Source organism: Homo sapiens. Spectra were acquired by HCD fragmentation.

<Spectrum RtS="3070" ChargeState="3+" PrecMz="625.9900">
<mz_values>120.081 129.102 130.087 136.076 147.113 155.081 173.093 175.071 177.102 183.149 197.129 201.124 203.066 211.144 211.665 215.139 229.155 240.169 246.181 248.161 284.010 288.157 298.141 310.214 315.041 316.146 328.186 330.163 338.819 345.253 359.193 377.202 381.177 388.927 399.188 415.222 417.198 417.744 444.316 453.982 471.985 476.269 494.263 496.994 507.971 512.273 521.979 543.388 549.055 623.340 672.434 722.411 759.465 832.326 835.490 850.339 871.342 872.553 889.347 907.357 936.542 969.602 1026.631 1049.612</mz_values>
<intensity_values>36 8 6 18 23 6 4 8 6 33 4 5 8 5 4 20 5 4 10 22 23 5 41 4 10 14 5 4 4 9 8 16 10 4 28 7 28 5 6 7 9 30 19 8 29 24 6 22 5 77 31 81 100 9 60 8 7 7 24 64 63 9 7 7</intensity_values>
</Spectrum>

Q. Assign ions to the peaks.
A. 147.113 -> y1 +K, 246.181 -> y2 +V, 345.253 -> y3 +V, 444.316 -> y4 +V, 543.388 -> y5 +V, 672.434 -> y6 +E, 759.465 -> y7 +S, 872.553 -> y8 +I, 969.602 -> y9 +P, 1026.631 -> y10 +G, 850.339 -> b7, 907.357 -> b8 +G, 129.102 -> y1-H2O, 130.087 -> y1-NH3, 229.155 -> y2-NH3, 832.326 -> b7-H2O, 889.347 -> b8-H2O, 328.186 -> internal EVV, 415.222 -> internal SEVV, 120.081 -> F immonium

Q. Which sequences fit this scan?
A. EDHFSSFGPISEVVVVK
Match confidence: secure